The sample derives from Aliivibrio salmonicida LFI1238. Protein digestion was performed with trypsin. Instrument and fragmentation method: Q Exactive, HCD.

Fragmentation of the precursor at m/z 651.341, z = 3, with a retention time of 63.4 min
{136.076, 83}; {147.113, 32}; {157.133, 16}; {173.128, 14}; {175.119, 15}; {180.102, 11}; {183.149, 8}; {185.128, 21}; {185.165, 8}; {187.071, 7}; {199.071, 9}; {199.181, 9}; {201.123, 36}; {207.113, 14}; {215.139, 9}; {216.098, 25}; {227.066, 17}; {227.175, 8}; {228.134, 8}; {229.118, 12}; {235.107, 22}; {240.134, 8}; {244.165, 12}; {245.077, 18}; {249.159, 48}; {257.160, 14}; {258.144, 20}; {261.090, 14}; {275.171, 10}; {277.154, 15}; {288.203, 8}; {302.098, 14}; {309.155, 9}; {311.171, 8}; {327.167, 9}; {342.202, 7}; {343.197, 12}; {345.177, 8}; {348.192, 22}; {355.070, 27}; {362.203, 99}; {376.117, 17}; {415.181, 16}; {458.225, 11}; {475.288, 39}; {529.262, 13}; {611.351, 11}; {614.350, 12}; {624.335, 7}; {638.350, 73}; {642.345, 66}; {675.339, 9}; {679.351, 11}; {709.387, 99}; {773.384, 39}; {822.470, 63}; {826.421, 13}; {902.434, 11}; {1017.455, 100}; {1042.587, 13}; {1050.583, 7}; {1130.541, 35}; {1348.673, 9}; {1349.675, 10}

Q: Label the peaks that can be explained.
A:
mz,ion
147.11,y1
275.17,y2
362.20,y3
475.29,y4
638.35,y5
709.39,y6
822.47,y7
1050.58,y9
343.20,b3
458.23,b4
529.26,b5
642.35,b6
773.38,b7
902.43,b8
1017.46,b9
1130.54,b10
257.16,y2-H2O
258.14,y2-NH3
345.18,y3-NH3
624.34,b6-H2O
614.35,a6
157.13,int(AL-CO)
173.13,int(IS-CO)
185.13,int(AL)
187.07,int(DA)
199.18,int(IL-CO)
201.12,int(IS)
207.11,int(AY-CO)
216.10,int(SQ)
227.07,int(ED-H2O)
227.18,int(IL)
229.12,int(DI)
235.11,int(AY)
245.08,int(ED)
249.16,int(YI-CO)
261.09,int(ME)
277.15,int(YI)
302.10,int(DDA)
342.20,int(DIL)
348.19,int(LAY)
376.12,int(MED)
415.18,int(DDAL)
136.08,imm. Y

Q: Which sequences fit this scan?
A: {"KVDDALMEDILAYISQK": "very strong"}